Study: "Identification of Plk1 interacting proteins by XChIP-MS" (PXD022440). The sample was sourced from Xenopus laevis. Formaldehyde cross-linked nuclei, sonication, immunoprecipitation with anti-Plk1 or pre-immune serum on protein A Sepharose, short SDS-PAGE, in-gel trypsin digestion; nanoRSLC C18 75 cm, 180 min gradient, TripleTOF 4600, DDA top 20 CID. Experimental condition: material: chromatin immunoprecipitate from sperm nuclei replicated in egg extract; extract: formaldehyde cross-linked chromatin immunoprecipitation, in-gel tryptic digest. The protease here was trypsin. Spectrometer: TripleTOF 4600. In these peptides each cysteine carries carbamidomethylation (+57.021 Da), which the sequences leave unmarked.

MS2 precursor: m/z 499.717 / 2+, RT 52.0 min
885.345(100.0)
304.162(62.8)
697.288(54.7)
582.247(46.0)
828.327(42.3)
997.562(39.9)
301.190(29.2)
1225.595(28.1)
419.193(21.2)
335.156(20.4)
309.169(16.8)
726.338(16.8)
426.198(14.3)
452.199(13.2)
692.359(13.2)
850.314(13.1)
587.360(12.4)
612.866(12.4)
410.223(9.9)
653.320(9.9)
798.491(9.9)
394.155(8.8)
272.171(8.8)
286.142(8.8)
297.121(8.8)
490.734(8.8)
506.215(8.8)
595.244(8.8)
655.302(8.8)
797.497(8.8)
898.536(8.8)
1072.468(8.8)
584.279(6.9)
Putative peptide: LGMDYDER, very strong
Formula: C41H63N11O16S
Theoretical neutral mass: 997.4175 Da
Share of listed intensity explained: 47%
Bonds covered: 6 of 7
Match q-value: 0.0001
Protein: Prohibitin (phb2.S, Q6DEB3)
Protein positions: 124-131
Organism: Xenopus laevis
What each peak is: 304.162: y2, 419.193: y3, 582.247: y4, 697.288: y5, 828.327: y6, 885.345: y7